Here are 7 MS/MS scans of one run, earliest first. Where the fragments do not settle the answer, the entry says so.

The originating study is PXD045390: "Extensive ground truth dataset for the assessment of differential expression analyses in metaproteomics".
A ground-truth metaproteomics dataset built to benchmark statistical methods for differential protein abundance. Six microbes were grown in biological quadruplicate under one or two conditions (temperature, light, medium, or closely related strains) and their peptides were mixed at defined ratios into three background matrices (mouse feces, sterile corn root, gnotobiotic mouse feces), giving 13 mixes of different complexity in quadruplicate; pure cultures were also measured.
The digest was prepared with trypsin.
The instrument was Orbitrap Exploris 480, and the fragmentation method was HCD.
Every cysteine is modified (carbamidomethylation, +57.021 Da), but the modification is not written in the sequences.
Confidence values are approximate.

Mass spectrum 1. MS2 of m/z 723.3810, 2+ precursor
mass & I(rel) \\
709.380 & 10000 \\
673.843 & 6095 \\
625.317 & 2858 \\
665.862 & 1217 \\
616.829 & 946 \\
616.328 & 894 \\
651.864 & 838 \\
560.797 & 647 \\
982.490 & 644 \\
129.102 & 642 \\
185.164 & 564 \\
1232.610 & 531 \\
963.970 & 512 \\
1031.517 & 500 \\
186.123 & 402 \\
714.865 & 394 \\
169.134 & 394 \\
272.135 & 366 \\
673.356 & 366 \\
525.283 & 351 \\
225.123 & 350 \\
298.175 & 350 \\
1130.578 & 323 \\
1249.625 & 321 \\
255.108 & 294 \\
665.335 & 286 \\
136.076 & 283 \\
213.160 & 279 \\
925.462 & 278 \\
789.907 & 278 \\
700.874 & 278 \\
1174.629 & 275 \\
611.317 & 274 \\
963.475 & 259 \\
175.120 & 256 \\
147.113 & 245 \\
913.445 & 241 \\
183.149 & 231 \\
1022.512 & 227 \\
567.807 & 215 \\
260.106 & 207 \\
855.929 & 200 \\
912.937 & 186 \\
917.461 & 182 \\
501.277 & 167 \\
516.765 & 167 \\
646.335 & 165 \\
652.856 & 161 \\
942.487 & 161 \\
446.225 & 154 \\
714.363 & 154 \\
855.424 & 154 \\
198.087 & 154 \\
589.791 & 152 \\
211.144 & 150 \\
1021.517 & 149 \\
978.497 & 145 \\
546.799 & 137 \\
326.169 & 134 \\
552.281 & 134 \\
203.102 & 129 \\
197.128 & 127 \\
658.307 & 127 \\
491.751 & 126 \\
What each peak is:
ion	m/z
y1 +R	175.120
y8	917.461
y9 +N	1031.517
y10 +V	1130.578
b2 +TT	203.102
b3-H2O	298.175
precursor-NH3++	714.865
Best candidate: TTIVNNESADILR, 0.90
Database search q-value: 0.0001 | Residues whose order the peaks leave open: N6-L12

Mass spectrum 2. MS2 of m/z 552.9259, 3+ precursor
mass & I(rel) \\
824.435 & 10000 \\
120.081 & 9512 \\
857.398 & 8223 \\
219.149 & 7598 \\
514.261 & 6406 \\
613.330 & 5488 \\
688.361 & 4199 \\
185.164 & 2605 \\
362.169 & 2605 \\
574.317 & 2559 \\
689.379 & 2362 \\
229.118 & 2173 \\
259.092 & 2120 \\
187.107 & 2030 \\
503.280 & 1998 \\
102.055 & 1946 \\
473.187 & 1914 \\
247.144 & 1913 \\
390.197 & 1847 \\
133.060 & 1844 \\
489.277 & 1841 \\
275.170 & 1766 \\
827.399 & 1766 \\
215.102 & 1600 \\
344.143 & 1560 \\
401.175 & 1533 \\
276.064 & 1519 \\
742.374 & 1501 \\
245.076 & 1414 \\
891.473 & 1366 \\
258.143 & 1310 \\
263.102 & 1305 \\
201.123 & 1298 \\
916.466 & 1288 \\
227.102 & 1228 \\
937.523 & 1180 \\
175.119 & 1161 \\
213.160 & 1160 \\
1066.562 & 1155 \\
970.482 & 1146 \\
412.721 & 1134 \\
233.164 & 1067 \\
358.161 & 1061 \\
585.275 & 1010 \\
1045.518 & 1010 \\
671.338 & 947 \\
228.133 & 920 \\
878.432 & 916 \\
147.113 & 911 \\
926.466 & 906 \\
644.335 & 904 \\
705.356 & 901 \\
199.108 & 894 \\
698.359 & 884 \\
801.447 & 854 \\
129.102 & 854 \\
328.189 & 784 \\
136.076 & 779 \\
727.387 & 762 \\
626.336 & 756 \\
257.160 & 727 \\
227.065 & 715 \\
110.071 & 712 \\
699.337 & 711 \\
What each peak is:
ion	m/z
y1 +R	175.119
y5	585.275
y6 +L	698.359
y7 +E	827.399
y8 +V	926.466
b2 +DC	276.064
Imm-E	102.055
Imm-H	110.071
Best candidate: DCNLDLVELGHSER, 0.80 or DCNLDIVELGHSER, 0.05
The I/L forms fit the peaks equally well.
Apparently also in the isolation window: RDEIVEDLNALDQK [z=3] - y1 147.113, y2 275.170, y3 390.197, b3 401.175, y4 503.280, b4 514.261, y5 574.317, b5 613.330, y6 688.361, b6 742.374, y7 801.447, b7 857.398, y8 916.466, b8 970.482, y9 1045.518

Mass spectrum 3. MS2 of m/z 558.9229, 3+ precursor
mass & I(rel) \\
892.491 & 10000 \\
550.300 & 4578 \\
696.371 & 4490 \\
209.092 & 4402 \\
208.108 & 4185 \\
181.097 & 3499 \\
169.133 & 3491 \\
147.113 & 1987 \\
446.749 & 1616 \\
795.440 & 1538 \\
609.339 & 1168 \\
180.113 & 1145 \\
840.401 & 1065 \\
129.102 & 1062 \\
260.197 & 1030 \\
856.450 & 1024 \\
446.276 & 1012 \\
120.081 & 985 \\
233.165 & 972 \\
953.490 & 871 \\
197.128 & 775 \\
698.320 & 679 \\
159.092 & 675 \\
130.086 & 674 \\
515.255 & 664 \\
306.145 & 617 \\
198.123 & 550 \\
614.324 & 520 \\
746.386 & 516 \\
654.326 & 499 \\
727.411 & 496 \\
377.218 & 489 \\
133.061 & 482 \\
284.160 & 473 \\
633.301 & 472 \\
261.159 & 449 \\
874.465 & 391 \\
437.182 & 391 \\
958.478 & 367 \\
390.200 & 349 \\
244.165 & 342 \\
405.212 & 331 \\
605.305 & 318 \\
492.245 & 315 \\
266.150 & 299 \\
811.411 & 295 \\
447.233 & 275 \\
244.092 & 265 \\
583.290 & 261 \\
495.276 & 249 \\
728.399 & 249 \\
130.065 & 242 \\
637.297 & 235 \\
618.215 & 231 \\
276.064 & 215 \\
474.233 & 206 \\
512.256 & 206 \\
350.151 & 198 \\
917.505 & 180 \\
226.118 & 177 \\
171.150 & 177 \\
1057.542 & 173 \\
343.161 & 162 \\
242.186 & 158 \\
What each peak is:
ion	m/z
y4	512.256
y5 +A	583.290
y6 +D	698.320
y7 +L	811.411
y8 +F	958.478
y9 +V	1057.542
b2 +DC	276.064
b5 +DQV	618.215
Imm-F	120.081
Best candidate: DCDQVVFLDAAEHR, 0.90
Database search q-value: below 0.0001 | Residues whose order the peaks leave open: D1-C2, D3-V5, A11-R14
Apparently also in the isolation window: QPPVSYWLK [z=2] - y1 147.113, b2 226.118, y2 260.197, y3 446.276, y4 609.339, y5 696.371, y6 795.440, y7 892.491

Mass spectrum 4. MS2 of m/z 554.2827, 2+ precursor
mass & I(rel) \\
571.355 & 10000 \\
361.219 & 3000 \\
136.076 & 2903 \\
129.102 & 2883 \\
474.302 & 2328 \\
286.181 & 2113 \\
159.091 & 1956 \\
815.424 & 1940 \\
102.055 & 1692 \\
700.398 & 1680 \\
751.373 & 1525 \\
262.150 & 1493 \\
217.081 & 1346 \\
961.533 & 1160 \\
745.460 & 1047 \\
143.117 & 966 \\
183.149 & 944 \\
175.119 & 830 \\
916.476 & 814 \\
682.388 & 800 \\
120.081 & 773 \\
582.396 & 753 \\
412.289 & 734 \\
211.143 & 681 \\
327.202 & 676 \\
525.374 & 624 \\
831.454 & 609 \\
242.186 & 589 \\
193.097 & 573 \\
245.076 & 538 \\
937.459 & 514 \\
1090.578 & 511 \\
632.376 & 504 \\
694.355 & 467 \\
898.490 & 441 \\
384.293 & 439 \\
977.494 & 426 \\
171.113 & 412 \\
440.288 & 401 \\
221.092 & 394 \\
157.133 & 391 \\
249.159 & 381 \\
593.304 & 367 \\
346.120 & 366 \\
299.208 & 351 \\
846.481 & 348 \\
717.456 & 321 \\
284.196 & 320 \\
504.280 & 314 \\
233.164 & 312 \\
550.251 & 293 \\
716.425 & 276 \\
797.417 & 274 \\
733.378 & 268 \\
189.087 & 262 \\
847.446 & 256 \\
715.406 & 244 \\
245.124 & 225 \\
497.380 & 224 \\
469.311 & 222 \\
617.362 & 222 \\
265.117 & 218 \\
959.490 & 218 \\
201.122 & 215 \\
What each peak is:
ion	m/z
y1 +R	175.119
y5	593.304
y6 +T	694.355
y7 +G	751.373
y8 +W	937.459
b2 +GL	171.113
a2	143.117
Imm-E	102.055
Imm-F	120.081
Imm-W	159.091
Best candidate: GLWGTAEAFR, 0.90
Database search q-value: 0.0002 | Residues whose order the peaks leave open: G1-L2, A6-F9

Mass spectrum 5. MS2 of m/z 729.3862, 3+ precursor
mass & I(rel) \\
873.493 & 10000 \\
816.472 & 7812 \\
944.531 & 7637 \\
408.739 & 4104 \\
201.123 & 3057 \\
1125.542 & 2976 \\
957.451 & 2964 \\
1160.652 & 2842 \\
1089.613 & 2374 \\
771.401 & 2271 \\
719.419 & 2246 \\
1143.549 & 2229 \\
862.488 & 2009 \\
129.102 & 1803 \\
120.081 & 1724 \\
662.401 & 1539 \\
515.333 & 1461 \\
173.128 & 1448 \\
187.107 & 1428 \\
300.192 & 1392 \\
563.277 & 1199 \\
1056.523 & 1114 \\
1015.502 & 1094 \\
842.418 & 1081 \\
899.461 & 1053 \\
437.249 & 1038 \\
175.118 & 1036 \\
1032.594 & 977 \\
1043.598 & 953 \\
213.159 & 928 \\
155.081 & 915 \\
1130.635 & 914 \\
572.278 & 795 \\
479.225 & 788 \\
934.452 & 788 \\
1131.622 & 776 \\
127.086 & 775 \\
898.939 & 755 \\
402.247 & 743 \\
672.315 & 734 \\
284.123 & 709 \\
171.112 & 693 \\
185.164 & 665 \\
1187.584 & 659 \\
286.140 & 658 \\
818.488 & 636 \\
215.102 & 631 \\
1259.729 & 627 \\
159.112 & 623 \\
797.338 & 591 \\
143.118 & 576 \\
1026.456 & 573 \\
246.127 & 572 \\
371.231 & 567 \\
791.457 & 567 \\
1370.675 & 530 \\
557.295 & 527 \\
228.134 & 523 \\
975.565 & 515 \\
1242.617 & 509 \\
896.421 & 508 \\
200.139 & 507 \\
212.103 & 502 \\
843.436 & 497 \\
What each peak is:
ion	m/z
y1 +R	175.118
y3 +NI	402.247
y4 +I	515.333
y5 +F	662.401
y6 +G	719.419
y7 +P	816.472
y7++	408.739
y8 +G	873.493
y8++	437.249
y9 +A	944.531
y10 +V	1043.598
y11 +S	1130.635
b3 +LKE	371.231
b5 +DA	557.295
b6 +D	672.315
b8 +VA	842.418
b9 +D	957.451
b9++	479.225
b10 +V	1056.523
b11 +S	1143.549
b11++	572.278
b12 +V	1242.617
b14 +AG	1370.675
y18-H2O++	899.461
b11-H2O	1125.542
b11-H2O++	563.277
internal-GP-CO	127.086
internal-VA-CO	143.118
internal-GP	155.081
internal-VS-CO	159.112
internal-VA	171.112
internal-VS	187.107
internal-IN-CO	200.139
internal-GPG	212.103
internal-DV	215.102
internal-IN	228.134
internal-ADV	286.140
Imm-F	120.081
Best candidate: LKEDADVADVSVAGPGFINIR, 0.99
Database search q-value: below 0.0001 | Residues whose order the peaks leave open: L1-E3, D4-A5, V7-A8, N19-I20

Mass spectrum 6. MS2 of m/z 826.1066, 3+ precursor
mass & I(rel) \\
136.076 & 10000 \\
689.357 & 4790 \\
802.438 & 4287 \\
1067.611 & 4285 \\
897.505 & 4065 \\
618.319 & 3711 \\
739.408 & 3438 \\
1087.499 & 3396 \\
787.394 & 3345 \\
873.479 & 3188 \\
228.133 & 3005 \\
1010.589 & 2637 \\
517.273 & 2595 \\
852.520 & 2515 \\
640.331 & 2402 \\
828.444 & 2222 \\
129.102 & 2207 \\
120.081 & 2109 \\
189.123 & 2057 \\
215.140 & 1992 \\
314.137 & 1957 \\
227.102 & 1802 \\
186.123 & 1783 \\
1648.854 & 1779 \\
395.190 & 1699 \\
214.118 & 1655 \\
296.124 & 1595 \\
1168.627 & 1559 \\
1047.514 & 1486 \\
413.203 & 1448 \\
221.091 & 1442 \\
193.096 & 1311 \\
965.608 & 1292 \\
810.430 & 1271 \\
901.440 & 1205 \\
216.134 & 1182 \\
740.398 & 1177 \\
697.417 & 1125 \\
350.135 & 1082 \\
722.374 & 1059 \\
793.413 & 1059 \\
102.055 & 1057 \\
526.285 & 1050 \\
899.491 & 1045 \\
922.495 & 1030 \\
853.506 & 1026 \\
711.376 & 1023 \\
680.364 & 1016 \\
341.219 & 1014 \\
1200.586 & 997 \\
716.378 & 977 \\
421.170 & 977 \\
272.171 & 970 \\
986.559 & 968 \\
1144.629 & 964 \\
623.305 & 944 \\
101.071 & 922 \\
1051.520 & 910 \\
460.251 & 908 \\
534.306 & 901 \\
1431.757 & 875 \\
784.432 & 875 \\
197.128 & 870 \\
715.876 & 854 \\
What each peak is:
ion	m/z
y2 +VA	189.123
y8	828.444
y9 +A	899.491
b2 +IT	215.140
b7	697.417
b9 +EA	897.505
b10 +L	1010.589
b11 +G	1067.611
b11++	534.306
b13++ +YE	680.364
b14++ +A	715.876
b16 +FA	1648.854
y8-H2O	810.430
b2-H2O	197.128
internal-PES-H2O	296.124
internal-PES	314.137
internal-GYE	350.135
internal-PESV	413.203
internal-GYEA	421.170
internal-PESVL	526.285
internal-PESVLN	640.331
Imm-E	102.055
Imm-F	120.081
Imm-Y	136.076
b14++ 13C	716.378
Best candidate: ITSKPVAEALGYEAFAPESVLNVA, 0.90
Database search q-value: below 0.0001 | Residues whose order the peaks leave open: I1-T2, S3-A7, E8-A9, Y12-E13, P17-N22, V23-A24
Apparently also in the isolation window: QVLLQDGSVLDYGTLALATGSTPR [z=3] - b2 228.133, y2 272.171, b3 341.219, y4 460.251, y5 517.273, y6 618.319, y7 689.357, y8 802.438, y9 873.479, y10 986.559, y12 1144.629, b11 1168.627

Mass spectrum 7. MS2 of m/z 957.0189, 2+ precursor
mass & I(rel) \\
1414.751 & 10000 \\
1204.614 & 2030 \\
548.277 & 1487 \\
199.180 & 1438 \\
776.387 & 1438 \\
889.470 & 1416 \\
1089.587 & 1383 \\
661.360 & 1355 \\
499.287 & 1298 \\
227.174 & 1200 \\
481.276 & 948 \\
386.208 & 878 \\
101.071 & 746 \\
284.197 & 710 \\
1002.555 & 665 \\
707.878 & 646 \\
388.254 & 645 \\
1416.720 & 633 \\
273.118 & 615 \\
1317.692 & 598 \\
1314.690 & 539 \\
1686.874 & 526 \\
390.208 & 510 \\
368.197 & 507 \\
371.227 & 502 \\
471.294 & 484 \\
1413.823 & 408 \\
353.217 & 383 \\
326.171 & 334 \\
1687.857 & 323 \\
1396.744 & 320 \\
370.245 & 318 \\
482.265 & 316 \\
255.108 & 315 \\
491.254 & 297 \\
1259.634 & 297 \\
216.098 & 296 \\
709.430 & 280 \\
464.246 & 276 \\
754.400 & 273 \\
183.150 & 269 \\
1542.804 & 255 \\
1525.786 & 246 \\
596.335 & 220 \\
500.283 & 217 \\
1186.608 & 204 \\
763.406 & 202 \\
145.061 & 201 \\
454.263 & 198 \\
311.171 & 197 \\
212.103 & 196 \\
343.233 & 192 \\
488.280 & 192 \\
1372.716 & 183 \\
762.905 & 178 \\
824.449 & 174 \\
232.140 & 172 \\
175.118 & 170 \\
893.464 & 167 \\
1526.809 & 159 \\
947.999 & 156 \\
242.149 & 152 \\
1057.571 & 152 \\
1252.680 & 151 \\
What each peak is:
ion	m/z
y1 +R	175.118
y2 +G	232.140
y4 +GT	390.208
y5 +T	491.254
y6 +G	548.277
y7 +L	661.360
y8 +D	776.387
y9 +L	889.470
y10 +L	1002.555
y11 +S	1089.587
y12 +D	1204.614
y13 +I	1317.692
y14 +P	1414.751
y14++	707.878
y15 +Q	1542.804
y17 +GS	1686.874
b2 +LL	227.174
b3 +G	284.197
b4 +S	371.227
b5 +Q	499.287
b6 +P	596.335
b8 +ID	824.449
b12	1252.680
y12-H2O	1186.608
y14-H2O	1396.744
y15-NH3	1525.786
y15-H2O++	762.905
b4-H2O	353.217
b5-H2O	481.276
b9-H2O	893.464
a2	199.180
a4	343.233
a5	471.294
internal-GS	145.061
internal-SQ	216.098
internal-GSQ-H2O	255.108
internal-GSQ	273.118
internal-PID	326.171
Imm-Q	101.071
y15-H2O++ 13C	763.406
Best candidate: LLGSQPIDSLLDLGTGTGR, 0.99
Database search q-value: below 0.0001 | Residues whose order the peaks leave open: G16-T17